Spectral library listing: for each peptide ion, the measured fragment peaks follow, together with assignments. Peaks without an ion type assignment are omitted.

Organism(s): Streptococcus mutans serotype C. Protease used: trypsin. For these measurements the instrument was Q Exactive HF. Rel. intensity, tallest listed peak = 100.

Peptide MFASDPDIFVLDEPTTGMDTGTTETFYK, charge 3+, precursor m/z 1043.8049
1350.590	100 y12
251.121	91 a2
1123.531	75 b10
877.373	65 b8
1047.490	61 y9
1649.715	60 y15
1162.520	56 y10
326.170	46 internal PDI
310.176	43 y2
279.116	43 b2
946.447	42 y8
1024.436	38 b9
1293.556	23 y11
825.373	22 y15++
552.206	22 b5
350.154	21 b3
603.241	20 internal PTTGMD
457.239	20 y3
473.238	18 internal PDIF
687.322	18 y5
1451.640	17 y13
1552.676	17 y14
Reliability: 99%